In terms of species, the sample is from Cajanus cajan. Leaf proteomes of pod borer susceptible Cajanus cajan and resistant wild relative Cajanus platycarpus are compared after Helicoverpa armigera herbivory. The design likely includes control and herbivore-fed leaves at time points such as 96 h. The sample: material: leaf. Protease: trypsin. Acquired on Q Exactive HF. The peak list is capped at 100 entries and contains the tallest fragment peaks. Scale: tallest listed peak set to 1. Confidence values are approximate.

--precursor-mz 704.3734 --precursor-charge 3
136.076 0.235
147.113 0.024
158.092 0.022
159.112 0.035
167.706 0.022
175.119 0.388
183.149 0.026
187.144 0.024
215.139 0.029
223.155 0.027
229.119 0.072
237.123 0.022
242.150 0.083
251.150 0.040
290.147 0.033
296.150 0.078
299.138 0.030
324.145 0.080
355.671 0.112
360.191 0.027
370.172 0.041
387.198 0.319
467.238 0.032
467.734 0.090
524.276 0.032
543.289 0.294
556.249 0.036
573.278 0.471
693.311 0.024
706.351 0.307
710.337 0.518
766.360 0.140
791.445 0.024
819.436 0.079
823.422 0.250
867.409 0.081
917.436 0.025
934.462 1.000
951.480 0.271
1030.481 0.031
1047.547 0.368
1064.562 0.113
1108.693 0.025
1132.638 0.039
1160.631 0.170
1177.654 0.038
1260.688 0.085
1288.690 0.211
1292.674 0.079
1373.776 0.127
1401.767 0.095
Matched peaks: 175.119: y1 +R, 290.147: y2 +D, 387.198: y3 +P, 573.278: y4 +W, 710.337: y5 +H, 355.671: y5 2+, 823.422: y6 +I, 951.480: y7 +Q, 1064.562: y8 +L, 1177.654: y9 +L, 1292.674: y10 +D, 543.289: b5, 706.351: b6 +Y, 819.436: b7 +I, 934.462: b8 +D, 467.734: b8 2+, 1047.547: b9 +L, 524.276: b9 2+, 1160.631: b10 +L, 1288.690: b11 +Q, 1401.767: b12 +I, 158.092: y1-NH3, 370.172: y3-NH3, 556.249: y4-NH3, 693.311: y5-NH3, 467.238: y7-H2O 2+, 917.436: b8-NH3, 791.445: a7, 1132.638: a10, 1260.688: a11, 1373.776: a12, 223.155: int IH-CO, 229.119: int ID, 242.150: int LQ, 251.150: int IH, 296.150: int HW-CO, 324.145: int HW, 136.076: Imm-Y
Proposed peptide: RLGTDYIDLLQIHWPDR
Certainty: almost certain, 99%
Competing matches: none found
Chemical formula: C96H147N27O27
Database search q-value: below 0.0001
Protein: Protein ta (KK1_023418, A0A151T1Q3)
Precursor neutral mass: 2110.098 Da
Order not shown by the fragments: R1-D5